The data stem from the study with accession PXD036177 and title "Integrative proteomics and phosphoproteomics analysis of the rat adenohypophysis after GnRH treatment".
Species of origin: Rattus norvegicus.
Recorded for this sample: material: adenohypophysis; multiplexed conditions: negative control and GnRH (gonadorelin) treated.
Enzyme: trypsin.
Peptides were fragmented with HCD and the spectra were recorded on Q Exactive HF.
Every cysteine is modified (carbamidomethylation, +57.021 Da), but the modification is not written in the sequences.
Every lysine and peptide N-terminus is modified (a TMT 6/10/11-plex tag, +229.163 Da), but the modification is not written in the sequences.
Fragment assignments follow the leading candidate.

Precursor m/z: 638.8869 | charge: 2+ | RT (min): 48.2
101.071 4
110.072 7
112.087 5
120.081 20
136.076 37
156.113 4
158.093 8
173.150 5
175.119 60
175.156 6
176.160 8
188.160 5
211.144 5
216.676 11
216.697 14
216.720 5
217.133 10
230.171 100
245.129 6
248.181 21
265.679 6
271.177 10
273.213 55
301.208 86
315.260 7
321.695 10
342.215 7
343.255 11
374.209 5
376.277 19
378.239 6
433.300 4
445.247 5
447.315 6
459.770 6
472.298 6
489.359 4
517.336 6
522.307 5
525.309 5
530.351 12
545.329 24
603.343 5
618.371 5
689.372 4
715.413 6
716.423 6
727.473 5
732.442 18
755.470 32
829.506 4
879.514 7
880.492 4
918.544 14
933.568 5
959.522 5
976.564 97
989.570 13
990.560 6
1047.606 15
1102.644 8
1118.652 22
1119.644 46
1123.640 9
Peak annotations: 175.119 y1 +R | 522.307 y4 +YAL | 732.442 y6 +PL | 879.514 y7 +F | 976.564 y8 +P | 301.208 b1 +A | 545.329 b3 +PF | 755.470 b5 +PL | 989.570 b7 +YA | 1102.644 b8 +L | 158.093 y1-NH3 | 271.177 y2-NH3 | 342.215 y3-NH3 | 715.413 y6-NH3 | 273.213 a1 | 517.336 a3 | 727.473 a5 | 211.144 int(PL) | 217.133 int(PF-CO) | 245.129 int(PF) | 374.209 int(PLY) | 445.247 int(PLYA) | 689.372 int(PFPLYA) | 112.087 Imm-R-NH3 | 120.081 Imm-F | 136.076 Imm-Y | 230.171 intact tag
Match: APFPLYALR (confidence 99%)
Modifications: only the fixed ones
Chemical formula: C60[13C]4H98N13[15N]O13
Theoretical neutral mass: 1275.7542 Da
Precursor mass error: +3.9 ppm
Bonds covered: 6 of 8
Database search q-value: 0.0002
Residues the ladder does not order: P4-L5, Y6-A7